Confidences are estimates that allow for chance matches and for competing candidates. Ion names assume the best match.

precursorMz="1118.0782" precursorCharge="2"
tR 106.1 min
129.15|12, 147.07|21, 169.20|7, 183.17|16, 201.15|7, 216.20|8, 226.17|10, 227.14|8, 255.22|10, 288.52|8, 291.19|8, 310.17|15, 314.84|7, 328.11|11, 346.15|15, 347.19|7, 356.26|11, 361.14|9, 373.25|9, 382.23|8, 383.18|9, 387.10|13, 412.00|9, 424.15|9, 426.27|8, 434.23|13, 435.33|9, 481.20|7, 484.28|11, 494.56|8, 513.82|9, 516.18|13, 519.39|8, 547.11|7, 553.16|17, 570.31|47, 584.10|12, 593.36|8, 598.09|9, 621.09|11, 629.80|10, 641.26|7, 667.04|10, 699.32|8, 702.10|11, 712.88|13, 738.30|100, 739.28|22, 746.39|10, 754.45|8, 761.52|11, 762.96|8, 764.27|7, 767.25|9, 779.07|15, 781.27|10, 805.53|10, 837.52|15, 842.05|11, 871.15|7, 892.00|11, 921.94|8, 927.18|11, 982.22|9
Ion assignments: [(129.15, "y1-H2O"), (147.07, "y1"), (310.17, "y2"), (328.11, "b3-H2O"), (346.15, "b3"), (516.18, "b5"), (570.31, "y4"), (641.26, "y5"), (738.30, "y6"), (739.28, "y6 iso1"), (781.27, "b8-H2O"), (837.52, "y7")]
Best candidate: GC[Carbamidomethyl]QLGPVSVTITNAVPAPYYK (90%)
Molecular formula: C101H159N25O30S
Precursor mass error: +0.6 ppm
Share of listed intensity explained: 37%
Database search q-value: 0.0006
Species: Mus musculus
Neutral mass: 2234.142 Da
Order not fixed by the main ion series: G1-Q3, L4-G5, P6-A14, P18-Y19

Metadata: organism=Mus musculus. Sample conditions: material: foetal testis; time: embryonic day 16.5; genotype: wild type; treatment: benzonase; extract: anti-HA immunoprecipitation. Proteolysis was carried out with trypsin. Spectra were acquired by HCD fragmentation; the instrument was Orbitrap Fusion Lumos. Expect fragment mass errors of up to 0.5 m/z.